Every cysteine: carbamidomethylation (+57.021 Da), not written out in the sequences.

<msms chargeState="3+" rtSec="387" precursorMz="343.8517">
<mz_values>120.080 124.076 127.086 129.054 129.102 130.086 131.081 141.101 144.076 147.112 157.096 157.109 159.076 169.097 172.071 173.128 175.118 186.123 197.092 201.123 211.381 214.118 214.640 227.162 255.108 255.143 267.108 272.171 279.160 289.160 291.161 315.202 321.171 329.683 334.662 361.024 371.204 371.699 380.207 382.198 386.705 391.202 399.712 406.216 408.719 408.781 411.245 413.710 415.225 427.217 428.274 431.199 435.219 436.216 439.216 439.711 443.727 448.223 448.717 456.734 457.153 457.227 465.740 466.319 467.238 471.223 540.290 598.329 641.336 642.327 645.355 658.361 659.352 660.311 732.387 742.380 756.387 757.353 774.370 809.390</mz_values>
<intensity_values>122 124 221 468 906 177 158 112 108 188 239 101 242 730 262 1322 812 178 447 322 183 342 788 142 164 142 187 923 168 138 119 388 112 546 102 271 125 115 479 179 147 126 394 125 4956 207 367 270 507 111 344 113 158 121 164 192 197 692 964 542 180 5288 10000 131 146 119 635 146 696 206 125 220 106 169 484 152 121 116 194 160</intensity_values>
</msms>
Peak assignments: y1 (175.118); y2 (272.171); y3 (428.274); y3(2+) (214.640); y4(2+) (279.160); y5 (658.361); y5(2+) (329.683); y6(2+) (380.207); y7(2+) (408.719); y8(2+) (465.740); b2 (214.118); y1-18 (157.109); y2-17 (255.143); y3-17 (411.245); y4-17 (540.290); y5-17 (641.336); y5-17(2+) (321.171); y6-17 (742.380); y6-18(2+) (371.204); y6-17(2+) (371.699); y7-18(2+) (399.712); y8-18(2+) (456.734); y8-17(2+) (457.227); b2-17 (197.092); a2 (186.123); int GT-28 (131.081); int NG-28 (144.076); int GT (159.076); int NG (172.071)
Candidate: VNGTTERPR
Posterior probability: 99%
Monoisotopic mass: 1028.5363 Da | Matched intensity: 69% | Cleavages seen: 8 of 8 | Order not shown by the fragments: none

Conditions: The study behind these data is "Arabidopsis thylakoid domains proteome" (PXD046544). In terms of species, the sample is from Arabidopsis thaliana. Sample details: strain: Col-0; genotype: wild type; material: thylakoid stroma lamellae fraction. Cleaved with trypsin. Spectra were acquired by HCD fragmentation; the instrument was Q Exactive.